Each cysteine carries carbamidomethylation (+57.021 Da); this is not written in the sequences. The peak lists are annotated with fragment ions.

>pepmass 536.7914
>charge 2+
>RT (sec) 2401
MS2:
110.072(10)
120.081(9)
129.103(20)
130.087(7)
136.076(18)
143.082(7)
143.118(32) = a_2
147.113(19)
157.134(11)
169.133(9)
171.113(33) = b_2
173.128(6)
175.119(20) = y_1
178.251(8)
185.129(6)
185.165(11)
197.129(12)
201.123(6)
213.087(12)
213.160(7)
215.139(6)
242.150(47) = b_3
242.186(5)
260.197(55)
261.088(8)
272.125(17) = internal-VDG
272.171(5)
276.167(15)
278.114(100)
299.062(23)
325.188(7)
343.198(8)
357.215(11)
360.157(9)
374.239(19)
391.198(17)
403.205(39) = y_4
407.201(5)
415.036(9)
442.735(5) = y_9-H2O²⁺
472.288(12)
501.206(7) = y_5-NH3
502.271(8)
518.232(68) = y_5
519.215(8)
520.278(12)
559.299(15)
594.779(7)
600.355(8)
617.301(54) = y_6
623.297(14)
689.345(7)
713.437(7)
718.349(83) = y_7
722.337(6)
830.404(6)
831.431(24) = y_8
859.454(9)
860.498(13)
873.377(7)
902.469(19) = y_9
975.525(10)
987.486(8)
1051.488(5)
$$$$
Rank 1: GLALTVDGNGR (confidence 0.99)
Mods: none
Monoisotopic mass: 1071.5673 Da
Share of listed intensity explained: 41%

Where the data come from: Sample source (organism): Moorella thermoacetica ATCC 39073. Sample conditions: strain: ATCC 39073. Proteolysis: trypsin. Tandem mass spectra were obtained on Orbitrap Fusion Lumos by means of HCD fragmentation.